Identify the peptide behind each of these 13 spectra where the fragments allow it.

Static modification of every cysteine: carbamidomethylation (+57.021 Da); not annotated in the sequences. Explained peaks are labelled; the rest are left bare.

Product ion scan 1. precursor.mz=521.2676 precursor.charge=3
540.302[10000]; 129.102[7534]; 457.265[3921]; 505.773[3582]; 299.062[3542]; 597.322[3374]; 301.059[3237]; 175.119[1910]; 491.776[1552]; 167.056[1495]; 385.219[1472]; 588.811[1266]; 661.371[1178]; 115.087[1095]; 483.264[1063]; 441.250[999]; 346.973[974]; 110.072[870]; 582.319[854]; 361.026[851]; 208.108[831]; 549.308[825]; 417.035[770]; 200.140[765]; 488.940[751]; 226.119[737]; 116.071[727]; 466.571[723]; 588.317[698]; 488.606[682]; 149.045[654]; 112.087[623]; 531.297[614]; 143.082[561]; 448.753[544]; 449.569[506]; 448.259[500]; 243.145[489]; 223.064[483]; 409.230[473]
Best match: unassigned

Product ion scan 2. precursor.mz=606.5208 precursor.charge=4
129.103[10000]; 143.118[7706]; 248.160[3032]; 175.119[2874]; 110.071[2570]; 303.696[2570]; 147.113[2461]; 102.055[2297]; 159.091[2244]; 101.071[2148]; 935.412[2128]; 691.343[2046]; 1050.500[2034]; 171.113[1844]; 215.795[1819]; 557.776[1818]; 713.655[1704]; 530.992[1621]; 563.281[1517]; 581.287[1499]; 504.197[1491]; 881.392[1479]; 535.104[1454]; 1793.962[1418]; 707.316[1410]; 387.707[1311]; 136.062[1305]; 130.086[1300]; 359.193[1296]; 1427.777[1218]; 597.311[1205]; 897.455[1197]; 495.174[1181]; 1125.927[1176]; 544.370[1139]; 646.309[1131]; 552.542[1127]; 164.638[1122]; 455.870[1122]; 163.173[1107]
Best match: unknown

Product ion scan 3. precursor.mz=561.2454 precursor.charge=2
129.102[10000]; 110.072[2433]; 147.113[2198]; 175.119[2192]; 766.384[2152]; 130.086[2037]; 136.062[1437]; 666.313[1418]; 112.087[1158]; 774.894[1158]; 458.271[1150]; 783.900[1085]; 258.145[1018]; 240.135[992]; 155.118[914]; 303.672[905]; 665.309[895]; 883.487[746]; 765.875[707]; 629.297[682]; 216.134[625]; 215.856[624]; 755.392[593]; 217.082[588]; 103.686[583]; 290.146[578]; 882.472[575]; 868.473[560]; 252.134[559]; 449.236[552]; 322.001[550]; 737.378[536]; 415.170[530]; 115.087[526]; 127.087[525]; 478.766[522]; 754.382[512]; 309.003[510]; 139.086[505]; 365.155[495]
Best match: no peptide assigned

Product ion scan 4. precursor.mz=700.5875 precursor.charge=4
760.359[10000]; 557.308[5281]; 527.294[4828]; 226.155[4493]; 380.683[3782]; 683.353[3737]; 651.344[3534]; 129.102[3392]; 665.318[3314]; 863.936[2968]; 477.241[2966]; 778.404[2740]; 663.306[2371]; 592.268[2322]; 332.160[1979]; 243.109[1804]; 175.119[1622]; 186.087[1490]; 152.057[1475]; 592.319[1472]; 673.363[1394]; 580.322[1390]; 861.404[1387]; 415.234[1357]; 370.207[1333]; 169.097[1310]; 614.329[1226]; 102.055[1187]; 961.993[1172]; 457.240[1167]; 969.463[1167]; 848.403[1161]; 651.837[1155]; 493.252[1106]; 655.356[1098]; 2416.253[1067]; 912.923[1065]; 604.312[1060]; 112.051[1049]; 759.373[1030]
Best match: unassigned

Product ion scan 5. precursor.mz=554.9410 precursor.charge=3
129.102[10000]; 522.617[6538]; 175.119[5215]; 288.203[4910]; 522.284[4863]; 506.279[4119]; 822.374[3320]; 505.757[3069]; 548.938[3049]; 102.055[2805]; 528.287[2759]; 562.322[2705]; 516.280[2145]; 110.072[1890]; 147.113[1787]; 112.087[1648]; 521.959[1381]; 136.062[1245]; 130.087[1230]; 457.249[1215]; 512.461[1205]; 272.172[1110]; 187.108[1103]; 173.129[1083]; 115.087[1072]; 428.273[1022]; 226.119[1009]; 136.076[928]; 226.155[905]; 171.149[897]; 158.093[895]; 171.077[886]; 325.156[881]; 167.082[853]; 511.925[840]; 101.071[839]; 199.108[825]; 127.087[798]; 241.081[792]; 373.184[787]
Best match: unassigned

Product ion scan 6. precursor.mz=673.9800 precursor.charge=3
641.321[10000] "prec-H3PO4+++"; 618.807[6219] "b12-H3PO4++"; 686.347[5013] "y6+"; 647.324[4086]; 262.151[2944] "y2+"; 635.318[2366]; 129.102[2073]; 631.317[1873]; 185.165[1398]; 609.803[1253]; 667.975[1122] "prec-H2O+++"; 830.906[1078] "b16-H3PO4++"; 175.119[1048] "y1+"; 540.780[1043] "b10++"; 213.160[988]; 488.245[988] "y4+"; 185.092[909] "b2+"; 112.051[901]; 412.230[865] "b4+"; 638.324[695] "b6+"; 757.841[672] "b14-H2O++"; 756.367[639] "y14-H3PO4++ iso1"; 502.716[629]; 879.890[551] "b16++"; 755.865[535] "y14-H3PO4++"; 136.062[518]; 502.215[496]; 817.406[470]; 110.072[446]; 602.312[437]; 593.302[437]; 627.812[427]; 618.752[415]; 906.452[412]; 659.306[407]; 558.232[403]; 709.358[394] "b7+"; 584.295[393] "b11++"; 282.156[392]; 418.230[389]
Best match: [+42.0106]-AAARPEAQSRSS[+79.9663]PTPESR
Probability: 0.85
Not ruled out: [+42.0106]-AAARPEAQSRS[+79.9663]SPTPESR (0.05)

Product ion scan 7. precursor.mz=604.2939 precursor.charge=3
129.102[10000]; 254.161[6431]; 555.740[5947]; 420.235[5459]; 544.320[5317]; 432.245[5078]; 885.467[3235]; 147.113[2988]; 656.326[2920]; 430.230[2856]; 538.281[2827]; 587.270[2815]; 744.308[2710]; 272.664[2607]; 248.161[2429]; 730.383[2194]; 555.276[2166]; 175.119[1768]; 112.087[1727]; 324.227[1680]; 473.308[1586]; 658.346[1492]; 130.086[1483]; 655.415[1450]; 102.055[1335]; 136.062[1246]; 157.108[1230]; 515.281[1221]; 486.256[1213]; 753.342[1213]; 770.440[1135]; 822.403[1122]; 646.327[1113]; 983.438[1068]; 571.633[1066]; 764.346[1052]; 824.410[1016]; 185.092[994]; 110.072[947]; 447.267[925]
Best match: not identified

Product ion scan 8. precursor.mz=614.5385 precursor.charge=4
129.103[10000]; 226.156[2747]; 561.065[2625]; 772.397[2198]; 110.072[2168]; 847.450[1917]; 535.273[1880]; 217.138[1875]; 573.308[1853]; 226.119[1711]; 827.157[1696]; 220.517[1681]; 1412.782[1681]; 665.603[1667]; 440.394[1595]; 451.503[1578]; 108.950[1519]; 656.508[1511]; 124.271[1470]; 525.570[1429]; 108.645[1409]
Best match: unidentified

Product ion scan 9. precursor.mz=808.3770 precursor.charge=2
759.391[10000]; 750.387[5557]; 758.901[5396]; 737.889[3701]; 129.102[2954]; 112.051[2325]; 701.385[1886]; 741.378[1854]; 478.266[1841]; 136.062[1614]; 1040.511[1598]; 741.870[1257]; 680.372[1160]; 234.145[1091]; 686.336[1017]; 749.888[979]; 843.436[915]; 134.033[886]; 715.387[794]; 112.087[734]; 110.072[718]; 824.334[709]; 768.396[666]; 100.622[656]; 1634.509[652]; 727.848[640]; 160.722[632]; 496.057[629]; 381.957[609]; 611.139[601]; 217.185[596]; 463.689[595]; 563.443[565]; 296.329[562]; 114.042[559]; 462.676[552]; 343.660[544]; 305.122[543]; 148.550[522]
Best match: unknown

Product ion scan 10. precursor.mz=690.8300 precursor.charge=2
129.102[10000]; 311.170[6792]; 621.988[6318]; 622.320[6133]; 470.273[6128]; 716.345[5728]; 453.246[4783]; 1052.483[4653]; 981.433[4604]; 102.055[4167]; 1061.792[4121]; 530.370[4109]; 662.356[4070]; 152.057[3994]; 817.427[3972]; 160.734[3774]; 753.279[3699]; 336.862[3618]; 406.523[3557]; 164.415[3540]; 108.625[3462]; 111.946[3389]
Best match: none found

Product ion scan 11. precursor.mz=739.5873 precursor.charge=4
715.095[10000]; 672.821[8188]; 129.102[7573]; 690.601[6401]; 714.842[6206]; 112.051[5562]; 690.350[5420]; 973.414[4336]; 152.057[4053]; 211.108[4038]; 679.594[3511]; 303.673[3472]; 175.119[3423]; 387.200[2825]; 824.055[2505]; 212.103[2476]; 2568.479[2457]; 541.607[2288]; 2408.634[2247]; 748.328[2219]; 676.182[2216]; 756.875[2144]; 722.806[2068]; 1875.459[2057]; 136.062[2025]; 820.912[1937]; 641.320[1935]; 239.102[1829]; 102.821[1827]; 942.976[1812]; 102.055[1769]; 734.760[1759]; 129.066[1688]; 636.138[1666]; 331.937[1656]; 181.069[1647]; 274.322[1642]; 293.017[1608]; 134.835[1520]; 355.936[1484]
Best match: no confident match

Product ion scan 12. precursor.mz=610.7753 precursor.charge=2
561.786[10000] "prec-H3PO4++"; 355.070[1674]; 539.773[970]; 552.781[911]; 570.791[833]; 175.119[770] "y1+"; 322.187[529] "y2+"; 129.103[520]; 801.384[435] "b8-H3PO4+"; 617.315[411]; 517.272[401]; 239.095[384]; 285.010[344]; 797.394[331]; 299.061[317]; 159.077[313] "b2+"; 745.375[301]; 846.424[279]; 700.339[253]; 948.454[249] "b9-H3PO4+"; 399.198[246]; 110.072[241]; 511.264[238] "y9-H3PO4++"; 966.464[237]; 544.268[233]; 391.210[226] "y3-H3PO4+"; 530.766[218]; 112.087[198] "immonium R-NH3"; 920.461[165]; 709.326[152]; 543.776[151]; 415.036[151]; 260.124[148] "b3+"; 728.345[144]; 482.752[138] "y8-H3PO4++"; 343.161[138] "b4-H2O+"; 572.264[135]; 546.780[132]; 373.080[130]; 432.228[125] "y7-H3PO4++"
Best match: TGTTQSRS[+79.9663]FR
Probability: 0.75
Not ruled out: TGTTQS[+79.9663]RSFR (0.10); TGTT[+79.9663]QSRSFR (0.10)

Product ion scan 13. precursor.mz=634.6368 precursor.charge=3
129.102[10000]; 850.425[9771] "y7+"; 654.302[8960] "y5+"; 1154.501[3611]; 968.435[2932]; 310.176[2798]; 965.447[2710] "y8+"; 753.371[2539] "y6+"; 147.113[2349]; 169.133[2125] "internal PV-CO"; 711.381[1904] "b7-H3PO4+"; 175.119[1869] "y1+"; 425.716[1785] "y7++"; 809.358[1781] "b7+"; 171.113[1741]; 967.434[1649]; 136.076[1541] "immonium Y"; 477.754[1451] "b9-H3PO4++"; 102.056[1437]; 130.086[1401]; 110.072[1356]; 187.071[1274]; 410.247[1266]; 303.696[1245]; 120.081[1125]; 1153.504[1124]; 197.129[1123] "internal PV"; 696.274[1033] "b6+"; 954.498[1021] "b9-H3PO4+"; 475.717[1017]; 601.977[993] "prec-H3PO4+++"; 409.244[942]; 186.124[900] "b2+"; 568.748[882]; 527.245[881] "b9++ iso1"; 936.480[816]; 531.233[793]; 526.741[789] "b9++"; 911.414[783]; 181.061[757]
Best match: KGSQT[+79.9663]NLKDPVGVYCR
Probability: 0.70
Not ruled out: KGS[+79.9663]QTNLKDPVGVYCR (0.30)

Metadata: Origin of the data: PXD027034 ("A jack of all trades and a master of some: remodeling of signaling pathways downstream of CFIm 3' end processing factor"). This sample is of Homo sapiens origin. Spectra from Q Exactive HF.